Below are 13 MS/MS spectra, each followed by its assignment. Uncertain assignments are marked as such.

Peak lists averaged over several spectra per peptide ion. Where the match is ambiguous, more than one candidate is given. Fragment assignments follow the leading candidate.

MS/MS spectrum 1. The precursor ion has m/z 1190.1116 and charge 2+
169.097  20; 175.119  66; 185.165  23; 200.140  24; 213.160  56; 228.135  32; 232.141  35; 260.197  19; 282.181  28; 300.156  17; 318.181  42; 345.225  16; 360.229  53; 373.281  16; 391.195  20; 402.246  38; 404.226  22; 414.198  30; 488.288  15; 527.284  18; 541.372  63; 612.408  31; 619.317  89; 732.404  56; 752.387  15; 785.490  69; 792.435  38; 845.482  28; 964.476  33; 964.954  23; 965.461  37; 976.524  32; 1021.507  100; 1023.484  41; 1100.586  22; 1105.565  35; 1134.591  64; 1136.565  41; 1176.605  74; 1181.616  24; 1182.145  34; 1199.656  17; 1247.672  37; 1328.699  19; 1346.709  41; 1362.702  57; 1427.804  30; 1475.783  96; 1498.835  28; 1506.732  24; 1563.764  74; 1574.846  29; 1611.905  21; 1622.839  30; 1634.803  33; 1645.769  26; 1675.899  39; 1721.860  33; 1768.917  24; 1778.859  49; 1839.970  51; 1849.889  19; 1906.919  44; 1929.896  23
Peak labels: 175.119 [y1] | 404.226 [y3] | 619.317 [y5] | 732.404 [y6] | 845.482 [y7] | 976.524 [y8] | 1105.565 [y9] | 1176.605 [y10] | 1346.709 [y12] | 1506.732 [y13] | 1563.764 [y14] | 1634.803 [y15] | 1778.859 [y17] | 1849.889 [y18] | 1906.919 [y19] | 213.160 [b2] | 360.229 [b3] | 1328.699 [y12-H2O] | 185.165 [a2] | 318.181 [int. FLG]
Top hit: IVFLGAGSAGC[Carbamidomethyl]GIAEMIISQTQR
Assignment confidence: near certain
Formula: C102H171N29O32S2 | Matched intensity: 37% | Bond coverage: 17 of 22 | Taxon: Escherichia coli

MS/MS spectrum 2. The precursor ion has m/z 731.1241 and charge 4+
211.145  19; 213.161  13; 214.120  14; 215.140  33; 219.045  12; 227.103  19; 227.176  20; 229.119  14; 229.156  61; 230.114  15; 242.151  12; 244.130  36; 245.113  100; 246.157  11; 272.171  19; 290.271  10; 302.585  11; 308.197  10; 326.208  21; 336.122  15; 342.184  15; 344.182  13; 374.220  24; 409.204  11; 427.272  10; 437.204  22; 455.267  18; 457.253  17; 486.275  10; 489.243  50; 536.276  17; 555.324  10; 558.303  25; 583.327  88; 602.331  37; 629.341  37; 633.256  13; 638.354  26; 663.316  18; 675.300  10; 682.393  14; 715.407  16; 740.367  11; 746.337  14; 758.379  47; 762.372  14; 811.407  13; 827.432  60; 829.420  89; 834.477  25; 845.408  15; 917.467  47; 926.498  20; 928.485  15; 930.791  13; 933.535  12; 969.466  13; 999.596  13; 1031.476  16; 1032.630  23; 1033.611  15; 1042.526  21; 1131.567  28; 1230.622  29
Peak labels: 272.171 [y2] | 457.253 [y4] | 558.303 [y5] | 629.341 [y6] | 758.379 [y7] | 829.420 [y8] | 928.485 [y9] | 1042.526 [y10] | 227.176 [b2] | 999.596 [b9] | 740.367 [y7-H2O] | 746.337 [y14-NH3^2] | 336.122 [int. DYG]
Top hit: IITTVLQMVVN[Deamidated]SIDYGMNVAEATNAPR
Assignment confidence: very likely
Formula: C126H209N33O42S2 | Matched intensity: 23% | Bond coverage: 10 of 26

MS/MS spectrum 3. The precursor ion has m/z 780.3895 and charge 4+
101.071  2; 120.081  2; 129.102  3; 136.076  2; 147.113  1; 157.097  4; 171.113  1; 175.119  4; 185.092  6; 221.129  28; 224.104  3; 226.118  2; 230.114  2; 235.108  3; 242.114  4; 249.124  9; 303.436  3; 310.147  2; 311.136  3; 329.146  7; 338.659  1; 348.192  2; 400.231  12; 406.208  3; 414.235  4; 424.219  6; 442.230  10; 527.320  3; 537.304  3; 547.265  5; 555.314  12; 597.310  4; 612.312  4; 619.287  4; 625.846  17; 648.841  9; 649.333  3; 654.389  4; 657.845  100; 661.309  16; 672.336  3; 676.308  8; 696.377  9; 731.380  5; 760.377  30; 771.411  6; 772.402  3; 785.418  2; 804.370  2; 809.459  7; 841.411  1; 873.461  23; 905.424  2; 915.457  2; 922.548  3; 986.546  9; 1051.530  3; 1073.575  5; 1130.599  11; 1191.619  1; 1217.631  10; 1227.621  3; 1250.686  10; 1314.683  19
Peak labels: 175.119 [y1] | 619.287 [y5] | 310.147 [y5^2] | 676.308 [y6] | 338.659 [y6^2] | 804.370 [y7] | 905.424 [y8] | 171.113 [b2] | 772.402 [b21^3] | 612.312 [y6-CH4SO] | 841.411 [y8-CH4SO] | 101.071 [Q immonium] | 136.076 [Y immonium]
Top hit: IGEEYELKIDKAPQNVDSALTQGPEM[Oxidation]AR
Assignment confidence: toss-up

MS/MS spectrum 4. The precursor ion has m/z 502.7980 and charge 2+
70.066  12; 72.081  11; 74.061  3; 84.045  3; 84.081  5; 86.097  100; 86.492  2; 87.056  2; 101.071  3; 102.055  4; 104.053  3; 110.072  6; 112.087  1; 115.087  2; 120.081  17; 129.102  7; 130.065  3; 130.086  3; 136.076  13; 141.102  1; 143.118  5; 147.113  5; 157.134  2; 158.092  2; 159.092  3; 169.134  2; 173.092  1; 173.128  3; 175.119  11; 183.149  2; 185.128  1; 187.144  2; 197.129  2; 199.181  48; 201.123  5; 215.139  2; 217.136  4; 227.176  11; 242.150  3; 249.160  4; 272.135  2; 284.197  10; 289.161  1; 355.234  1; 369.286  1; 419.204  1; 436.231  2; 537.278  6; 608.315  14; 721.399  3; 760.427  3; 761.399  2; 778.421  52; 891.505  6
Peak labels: 175.119 [y1] | 289.161 [y2] | 436.231 [y3] | 537.278 [y4] | 608.315 [y5] | 721.399 [y6] | 778.421 [y7] | 891.505 [y8] | 227.176 [b2] | 284.197 [b3] | 158.092 [y1-NH3] | 272.135 [y2-NH3] | 419.204 [y3-NH3] | 761.399 [y7-NH3] | 199.181 [a2] | 157.134 [int. LA-CO] | 173.092 [int. AT] | 185.128 [int. LA] | 242.150 [int. GLA] | 355.234 [int. IGLA] | 74.061 [T immonium] | 86.097 [L/I immonium] | 87.056 [N immonium] | 112.087 [R-NH3 immonium] | 120.081 [F immonium]
Top hit: IIGLATFNR
Assignment confidence: near certain
Formula: C46H77N13O12 | Matched intensity: 72% | Bond coverage: 8 of 8 | Taxon: Escherichia coli

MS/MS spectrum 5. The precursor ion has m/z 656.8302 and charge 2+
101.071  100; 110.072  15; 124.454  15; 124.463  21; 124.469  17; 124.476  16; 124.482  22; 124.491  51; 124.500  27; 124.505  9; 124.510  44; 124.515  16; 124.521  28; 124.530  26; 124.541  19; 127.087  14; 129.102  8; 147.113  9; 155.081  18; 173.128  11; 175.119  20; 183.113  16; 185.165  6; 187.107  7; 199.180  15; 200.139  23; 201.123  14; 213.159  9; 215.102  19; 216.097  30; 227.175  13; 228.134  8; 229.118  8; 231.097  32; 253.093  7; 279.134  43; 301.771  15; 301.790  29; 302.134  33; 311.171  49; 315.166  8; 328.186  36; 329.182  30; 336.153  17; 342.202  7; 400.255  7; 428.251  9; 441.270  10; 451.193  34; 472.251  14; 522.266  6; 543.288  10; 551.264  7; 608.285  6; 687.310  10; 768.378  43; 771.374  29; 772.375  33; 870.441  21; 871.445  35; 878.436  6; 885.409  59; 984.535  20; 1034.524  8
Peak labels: 279.134 [y2] | 336.153 [y3] | 687.310 [y6] | 885.409 [y8] | 201.123 [b2] | 329.182 [b3] | 428.251 [b4] | 878.436 [b8] | 1034.524 [b10] | 183.113 [b2-H2O] | 311.171 [b3-H2O] | 173.128 [a2] | 400.255 [a4] | 315.166 [int. SQV] | 451.193 [int. PTHD] | 101.071 [Q immonium] | 110.072 [H immonium]
Top hit: ISQVPTHDVGPY
Assignment confidence: near certain
Formula: C59H89N15O19 | Matched intensity: 32% | Bond coverage: 7 of 11 | Taxon: Escherichia coli

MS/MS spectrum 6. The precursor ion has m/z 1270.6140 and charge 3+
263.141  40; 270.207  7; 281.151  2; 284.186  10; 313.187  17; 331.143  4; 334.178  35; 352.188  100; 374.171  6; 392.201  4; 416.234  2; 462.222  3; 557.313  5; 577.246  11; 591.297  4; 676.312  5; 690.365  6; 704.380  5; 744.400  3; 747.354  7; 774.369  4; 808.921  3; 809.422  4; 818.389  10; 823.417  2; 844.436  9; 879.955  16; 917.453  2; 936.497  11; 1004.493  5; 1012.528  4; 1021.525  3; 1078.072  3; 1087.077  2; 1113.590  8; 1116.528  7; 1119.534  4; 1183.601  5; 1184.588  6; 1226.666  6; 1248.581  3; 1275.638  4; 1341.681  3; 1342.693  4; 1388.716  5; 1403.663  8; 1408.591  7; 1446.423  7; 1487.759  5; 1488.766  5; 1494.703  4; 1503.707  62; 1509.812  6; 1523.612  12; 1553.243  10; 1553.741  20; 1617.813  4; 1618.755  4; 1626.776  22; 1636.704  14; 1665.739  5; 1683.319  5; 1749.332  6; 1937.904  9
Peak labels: 462.222 [y4] | 577.246 [y5] | 676.312 [y6] | 747.354 [y7] | 374.171 [y7^2] | 818.389 [y8] | 917.453 [y9] | 1004.493 [y10] | 1119.534 [y11] | 1248.581 [y12] | 1408.591 [y13] | 1523.612 [y14] | 1636.704 [y15] | 1937.904 [y18] | 1488.766 [b14] | 1617.813 [b15] | 809.422 [b15^2] | 1403.663 [b26^2]
Top hit: IGKDDPAHIN[Deamidated]DVIVEAAISTILDC[Carbamidomethyl]EDSVAAVDAEDK
Assignment confidence: very likely
Formula: C161H261N41O63S | Matched intensity: 19% | Bond coverage: 15 of 35 | Taxon: Escherichia coli

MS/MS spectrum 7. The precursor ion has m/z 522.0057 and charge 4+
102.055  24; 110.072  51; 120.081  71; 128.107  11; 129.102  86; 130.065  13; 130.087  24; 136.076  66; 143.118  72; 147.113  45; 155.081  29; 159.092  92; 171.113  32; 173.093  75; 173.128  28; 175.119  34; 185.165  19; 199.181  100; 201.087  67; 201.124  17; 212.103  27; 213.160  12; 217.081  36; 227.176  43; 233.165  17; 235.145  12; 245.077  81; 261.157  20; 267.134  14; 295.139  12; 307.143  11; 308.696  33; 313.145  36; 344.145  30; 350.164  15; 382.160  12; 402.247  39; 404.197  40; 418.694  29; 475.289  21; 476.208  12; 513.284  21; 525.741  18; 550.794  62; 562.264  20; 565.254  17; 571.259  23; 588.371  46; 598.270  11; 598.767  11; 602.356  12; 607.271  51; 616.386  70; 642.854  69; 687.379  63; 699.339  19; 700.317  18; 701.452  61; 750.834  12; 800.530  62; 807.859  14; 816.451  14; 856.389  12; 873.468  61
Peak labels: 147.113 [y1] | 307.143 [y2] | 404.197 [y3] | 562.264 [y5] | 350.164 [y6^2] | 418.694 [y7^2] | 476.208 [y8^2] | 525.741 [y9^2] | 607.271 [y10^2] | 700.317 [y11^2] | 750.834 [y12^2] | 807.859 [y13^2] | 856.389 [y14^2] | 571.259 [y14^3] | 227.176 [b2] | 129.102 [y1-H2O] | 130.087 [y1-NH3] | 598.270 [y10-H2O^2] | 598.767 [y10-NH3^2] | 199.181 [a2] | 295.139 [int. PNT-H2O] | 313.145 [int. PNT] | 110.072 [H immonium] | 120.081 [F immonium] | 136.076 [Y immonium] | 159.092 [W immonium]
Top hit: IIFPNTWYVDHHGTPC[Carbamidomethyl]K
Assignment confidence: near certain
Formula: C97H137N25O25S | Matched intensity: 41% | Bond coverage: 14 of 16

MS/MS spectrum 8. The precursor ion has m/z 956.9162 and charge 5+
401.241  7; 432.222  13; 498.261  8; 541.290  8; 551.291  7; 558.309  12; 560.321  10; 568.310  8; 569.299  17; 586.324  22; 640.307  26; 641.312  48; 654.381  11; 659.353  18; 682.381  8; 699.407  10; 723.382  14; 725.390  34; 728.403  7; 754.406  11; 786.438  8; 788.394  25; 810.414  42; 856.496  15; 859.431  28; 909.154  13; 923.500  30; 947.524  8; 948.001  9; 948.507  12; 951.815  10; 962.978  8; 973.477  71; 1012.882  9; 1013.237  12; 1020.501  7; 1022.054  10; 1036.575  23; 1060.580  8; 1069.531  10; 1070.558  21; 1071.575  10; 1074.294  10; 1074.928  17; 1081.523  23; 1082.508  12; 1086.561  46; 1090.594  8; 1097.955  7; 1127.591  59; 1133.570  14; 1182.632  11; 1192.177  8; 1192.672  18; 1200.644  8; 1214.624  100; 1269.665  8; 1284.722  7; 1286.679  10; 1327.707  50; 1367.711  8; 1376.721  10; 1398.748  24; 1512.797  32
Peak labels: 432.222 [y3] | 659.353 [y5] | 788.394 [y6] | 859.431 [y7] | 973.477 [y8] | 1086.561 [y9] | 1286.679 [y11] | 725.390 [b8] | 1269.665 [b13] | 1013.237 [b31^3] | 1069.531 [y9-NH3] | 1182.632 [y10-NH3]
Top hit: IGADPTGLPFNSVIALELHGGKPLSPLVN[Deamidated]AGAIATTSLINAENIEQR
Assignment confidence: long shot
Competing matches: IGADPTGLPFN[Deamidated]SVIALELHGGKPLSPLVNAGAIATTSLINAENIEQR [long shot]
Positional isomers that this scan does not fully resolve.

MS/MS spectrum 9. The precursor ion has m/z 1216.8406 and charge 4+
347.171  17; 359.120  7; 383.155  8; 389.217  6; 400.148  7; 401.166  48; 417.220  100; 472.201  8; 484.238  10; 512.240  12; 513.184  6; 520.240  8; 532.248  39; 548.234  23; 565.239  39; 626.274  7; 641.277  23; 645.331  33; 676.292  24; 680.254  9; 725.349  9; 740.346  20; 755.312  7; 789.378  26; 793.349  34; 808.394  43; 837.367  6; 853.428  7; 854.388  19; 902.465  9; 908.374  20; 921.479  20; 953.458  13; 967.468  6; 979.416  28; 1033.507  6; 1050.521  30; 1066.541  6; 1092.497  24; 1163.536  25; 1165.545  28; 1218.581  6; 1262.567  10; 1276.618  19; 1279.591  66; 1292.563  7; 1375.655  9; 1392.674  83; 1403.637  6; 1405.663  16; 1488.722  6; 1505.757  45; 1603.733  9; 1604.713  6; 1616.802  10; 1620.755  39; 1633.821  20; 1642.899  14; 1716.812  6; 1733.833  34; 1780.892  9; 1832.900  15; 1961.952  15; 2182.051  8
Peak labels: 565.239 [y4] | 793.349 [y6] | 908.374 [y7] | 979.416 [y8] | 1092.497 [y9] | 1163.536 [y10] | 1276.618 [y11] | 1405.663 [y12] | 1620.755 [y14] | 1733.833 [y15] | 1832.900 [y16] | 1961.952 [y17] | 953.458 [b16^2] | 1603.733 [y14-NH3] | 1716.812 [y15-NH3] | 512.240 [int. PADDI] | 641.277 [int. PADDIE] | 1604.713 [y14-NH3+i]
Top hit: IGHVVRC[Carbamidomethyl]FEN[Deamidated]DN[Deamidated]IIHVSGKVN[Deamidated]PADDIEVINTELALADLDTC[Carbamidomethyl]ER
Assignment confidence: very likely
Formula: C207H331N57O74S2 | Matched intensity: 29% | Bond coverage: 13 of 42 | Taxon: Escherichia coli

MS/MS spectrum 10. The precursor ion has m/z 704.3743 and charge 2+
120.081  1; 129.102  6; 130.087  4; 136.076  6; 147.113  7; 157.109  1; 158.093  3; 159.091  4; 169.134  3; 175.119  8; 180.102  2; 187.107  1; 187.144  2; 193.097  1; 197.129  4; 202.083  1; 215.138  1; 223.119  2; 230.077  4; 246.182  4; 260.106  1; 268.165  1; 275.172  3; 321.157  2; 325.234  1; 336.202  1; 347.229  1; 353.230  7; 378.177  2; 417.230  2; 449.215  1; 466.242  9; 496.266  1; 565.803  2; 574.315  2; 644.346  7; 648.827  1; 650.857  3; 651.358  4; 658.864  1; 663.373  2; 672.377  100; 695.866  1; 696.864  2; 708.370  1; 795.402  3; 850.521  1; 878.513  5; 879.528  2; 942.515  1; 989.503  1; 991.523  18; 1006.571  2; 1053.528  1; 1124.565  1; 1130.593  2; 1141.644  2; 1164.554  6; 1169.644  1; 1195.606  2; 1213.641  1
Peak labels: 175.119 [y1] | 466.242 [y4] | 708.370 [y6] | 795.402 [y7] | 991.523 [y9] | 496.266 [y9^2] | 574.315 [y10^2] | 417.230 [b3] | 942.515 [b8] | 157.109 [y1-H2O] | 158.093 [y1-NH3] | 321.157 [y2-NH3] | 378.177 [y3-NH3] | 449.215 [y4-NH3] | 1130.593 [y10-NH3] | 565.803 [y10-NH3^2] | 197.129 [b2-CH4SO] | 353.230 [b3-CH4SO] | 878.513 [b8-CH4SO] | 1006.571 [b10-CH4SO] | 1169.644 [b11-CH4SO] | 672.377 [precursor-CH4SO^2] | 695.866 [precursor-NH3^2] | 136.076 [Y immonium] | 879.528 [b8-CH4SO+i]
Top hit: IM[Oxidation]RPVSIEAGYR
Assignment confidence: near certain
Formula: C61H102N18O18S | Matched intensity: 68% | Bond coverage: 6 of 11 | Taxon: Escherichia coli

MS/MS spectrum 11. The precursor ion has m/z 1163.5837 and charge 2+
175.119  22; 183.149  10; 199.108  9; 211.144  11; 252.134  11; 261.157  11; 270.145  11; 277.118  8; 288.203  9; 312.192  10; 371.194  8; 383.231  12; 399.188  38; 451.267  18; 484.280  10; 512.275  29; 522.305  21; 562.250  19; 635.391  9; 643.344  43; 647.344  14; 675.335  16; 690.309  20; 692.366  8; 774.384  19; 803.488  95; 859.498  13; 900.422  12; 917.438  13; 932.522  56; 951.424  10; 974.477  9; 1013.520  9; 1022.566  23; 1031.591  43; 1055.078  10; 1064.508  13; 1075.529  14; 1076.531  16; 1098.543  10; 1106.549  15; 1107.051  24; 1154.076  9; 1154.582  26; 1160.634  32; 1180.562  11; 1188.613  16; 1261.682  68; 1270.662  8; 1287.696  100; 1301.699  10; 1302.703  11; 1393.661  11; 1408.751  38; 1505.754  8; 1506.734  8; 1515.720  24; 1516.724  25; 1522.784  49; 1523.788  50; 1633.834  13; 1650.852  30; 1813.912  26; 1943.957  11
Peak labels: 175.119 [y1] | 288.203 [y2] | 451.267 [y3] | 522.305 [y4] | 635.391 [y5] | 803.488 [y7] | 932.522 [y8] | 1031.591 [y9] | 1160.634 [y10] | 1261.682 [y11] | 1408.751 [y12] | 1523.788 [y13] | 1943.957 [y16] | 1107.051 [y19^2] | 211.144 [b2] | 312.192 [b3] | 383.231 [b4] | 512.275 [b5] | 675.335 [b6] | 1505.754 [y13-H2O] | 1506.734 [y13-NH3] | 1633.834 [y14-H2O] | 1098.543 [y19-NH3^2] | 900.422 [b8-H2O] | 183.149 [a2] | 484.280 [a5] | 647.344 [a6] | 1154.582 [precursor-H2O^2] | 199.108 [int. PT] | 252.134 [int. PTA-H2O] | 270.145 [int. PTA] | 399.188 [int. PTAE] | 562.250 [int. PTAEY] | 690.309 [int. PTAEYQ]
Top hit: IPTAEYQN[Deamidated]FTEVEPALAYLR
Assignment confidence: near certain
Formula: C107H160N24O34 | Matched intensity: 58% | Bond coverage: 18 of 19 | Taxon: Escherichia coli

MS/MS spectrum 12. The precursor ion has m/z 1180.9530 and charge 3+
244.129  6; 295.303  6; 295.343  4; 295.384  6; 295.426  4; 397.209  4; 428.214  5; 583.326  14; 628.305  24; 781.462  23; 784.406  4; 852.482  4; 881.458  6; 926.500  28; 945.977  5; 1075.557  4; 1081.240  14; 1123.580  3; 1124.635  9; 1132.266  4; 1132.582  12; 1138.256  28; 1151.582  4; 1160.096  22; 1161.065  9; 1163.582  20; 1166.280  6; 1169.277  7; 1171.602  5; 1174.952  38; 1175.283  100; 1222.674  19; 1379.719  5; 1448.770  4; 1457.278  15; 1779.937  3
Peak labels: 397.209 [y3] | 1222.674 [y10] | 1779.937 [y15] | 1457.278 [y25^2] | 1081.240 [y28^3] | 628.305 [b6] | 784.406 [b7] | 881.458 [b8] | 945.977 [b17^2] | 1160.096 [b21^2] | 1448.770 [y25-NH3^2] | 1151.582 [b21-NH3^2] | 1174.952 [precursor-H2O^3] | 1175.283 [precursor-NH3^3]
Top hit: IADRGDRPFVLGPTHEEVITDLIRNELSSYK
Assignment confidence: toss-up

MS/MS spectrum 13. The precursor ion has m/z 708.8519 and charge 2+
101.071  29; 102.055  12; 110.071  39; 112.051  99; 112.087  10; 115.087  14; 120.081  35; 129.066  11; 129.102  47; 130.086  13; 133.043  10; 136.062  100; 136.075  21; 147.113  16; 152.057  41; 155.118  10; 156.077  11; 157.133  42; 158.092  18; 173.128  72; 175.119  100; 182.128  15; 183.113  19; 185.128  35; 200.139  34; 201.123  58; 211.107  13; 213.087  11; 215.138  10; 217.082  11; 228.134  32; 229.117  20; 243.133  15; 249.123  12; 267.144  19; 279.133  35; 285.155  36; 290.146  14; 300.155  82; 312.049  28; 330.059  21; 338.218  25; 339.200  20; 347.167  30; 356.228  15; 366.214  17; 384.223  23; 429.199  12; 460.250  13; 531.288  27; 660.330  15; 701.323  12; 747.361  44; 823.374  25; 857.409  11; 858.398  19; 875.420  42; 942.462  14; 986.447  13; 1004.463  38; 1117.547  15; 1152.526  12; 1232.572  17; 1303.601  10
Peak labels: 175.119 [y1] | 290.146 [y2] | 347.167 [y3] | 460.250 [y4] | 531.288 [y5] | 660.330 [y6] | 747.361 [y7] | 875.420 [y8] | 1004.463 [y9] | 1117.547 [y10] | 1232.572 [y11] | 1303.601 [y12] | 185.128 [b2] | 300.155 [b3] | 158.092 [y1-NH3] | 857.409 [y8-H2O] | 858.398 [y8-NH3] | 986.447 [y9-H2O] | 157.133 [a2] | 429.199 [int. ADLE] | 101.071 [Q immonium] | 102.055 [E immonium] | 112.087 [R-NH3 immonium]
Top hit: IADLEQSEAIGDR
Assignment confidence: near certain
Formula: C58H97N17O24 | Matched intensity: 37% | Bond coverage: 12 of 12 | Taxon: Escherichia coli

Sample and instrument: The sample under study is from Escherichia coli. Fragment ions were generated by HCD.